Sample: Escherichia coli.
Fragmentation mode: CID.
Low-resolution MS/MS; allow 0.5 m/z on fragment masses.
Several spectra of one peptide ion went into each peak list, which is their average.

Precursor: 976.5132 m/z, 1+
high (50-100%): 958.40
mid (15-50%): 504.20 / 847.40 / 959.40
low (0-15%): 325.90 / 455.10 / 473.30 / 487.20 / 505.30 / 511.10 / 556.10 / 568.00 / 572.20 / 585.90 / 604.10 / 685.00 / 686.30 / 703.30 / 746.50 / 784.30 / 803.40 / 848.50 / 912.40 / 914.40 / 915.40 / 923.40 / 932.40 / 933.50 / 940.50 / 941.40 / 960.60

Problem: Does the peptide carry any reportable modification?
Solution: Negative.

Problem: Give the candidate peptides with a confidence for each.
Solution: ETLEMVVR
Certainty: 0.99
Other candidates: -

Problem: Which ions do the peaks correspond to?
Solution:
455.10,b4-18
504.20,y4
505.30,y4 iso1
703.30,b6
847.40,y7
848.50,y7 iso1
958.40,p-18

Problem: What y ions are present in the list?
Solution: y4 and y7.

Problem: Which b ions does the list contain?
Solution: b6.

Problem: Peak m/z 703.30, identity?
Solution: The peak at m/z 703.30 belongs to b6, i.e. the first 6 residues (ETLEMV), charge 1+.